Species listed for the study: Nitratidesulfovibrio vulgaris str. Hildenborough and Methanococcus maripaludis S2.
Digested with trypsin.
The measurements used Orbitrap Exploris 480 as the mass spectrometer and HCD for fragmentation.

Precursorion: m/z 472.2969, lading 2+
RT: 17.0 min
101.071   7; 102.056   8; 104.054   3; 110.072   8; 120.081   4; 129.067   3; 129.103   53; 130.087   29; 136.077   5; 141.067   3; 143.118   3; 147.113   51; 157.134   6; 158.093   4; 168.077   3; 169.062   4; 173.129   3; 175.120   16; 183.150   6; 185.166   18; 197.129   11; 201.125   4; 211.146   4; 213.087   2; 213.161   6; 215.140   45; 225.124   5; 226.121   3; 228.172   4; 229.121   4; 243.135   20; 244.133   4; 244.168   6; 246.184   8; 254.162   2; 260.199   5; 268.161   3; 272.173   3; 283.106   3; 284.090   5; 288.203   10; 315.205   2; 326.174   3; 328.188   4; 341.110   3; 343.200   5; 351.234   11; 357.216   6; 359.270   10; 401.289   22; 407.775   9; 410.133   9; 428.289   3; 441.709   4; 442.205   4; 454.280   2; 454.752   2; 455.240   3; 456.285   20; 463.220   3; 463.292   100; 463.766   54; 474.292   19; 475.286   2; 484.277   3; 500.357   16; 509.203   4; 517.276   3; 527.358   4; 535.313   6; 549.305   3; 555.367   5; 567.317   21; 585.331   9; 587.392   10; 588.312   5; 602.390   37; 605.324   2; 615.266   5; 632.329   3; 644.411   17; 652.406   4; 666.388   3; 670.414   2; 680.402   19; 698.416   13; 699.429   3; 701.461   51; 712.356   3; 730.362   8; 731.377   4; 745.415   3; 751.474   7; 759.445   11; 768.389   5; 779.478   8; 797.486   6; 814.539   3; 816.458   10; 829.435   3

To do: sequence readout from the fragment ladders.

Precursor m/z = 472.2969, charge = 2+, neutral mass = 942.579 Da.

y series | from C-terminus | start H2O + H+ (19.018):
y1 147.113: +128.095 = K
y2 246.184: +99.071 = V
y3 359.270: +113.086 = L/I
y4 474.292: +115.022 = D
y5 602.390: +128.098 = K
y6 701.461: +99.071 = V
y7 814.539: +113.078 = L/I
Remaining mass between the last y ion and MH+: 129.05 = E

b ladder from the N-terminus, baseline proton = 1.007:
b2 243.135: +242.128 = perhaps E + L/I, or K + N (order unknown)
b(n) 585.331: +342.196 = perhaps R + W (order unknown)
b(n) 698.416: +113.085 = L/I
b(n) 797.486: +99.070 = V
From the last b ion up to MH+ less water: 128.09 = K

ELVKDLVK, calculated mass 942.575 Da, is the peptide that was matched. The masses do not tell L from I, so that choice is not read from the ladders.

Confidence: confident
Marked peaks:
a1 102.056
y1-H2O 129.103
y1-NH3 130.087
y1 147.113
internal LV-CO 185.166
internal DL-CO 201.125
internal LV 213.161
a2 215.140
b2-H2O 225.124
y2-H2O 228.172
internal DL 229.121
b2 243.135
internal KD 244.133
y2 246.184
internal DLV 328.188
internal VKD 343.200
y6++ 351.234
internal KDL 357.216
y3 359.270
y7++ 407.775
y4-H2O 456.285
precursor-H2O++ 463.292
y4 474.292
b5-H2O 567.317
b5 585.331
y5 602.390
a6 670.414
b6-H2O 680.402
b6 698.416
y6 701.461
b7-H2O 779.478
b7 797.486
y7 814.539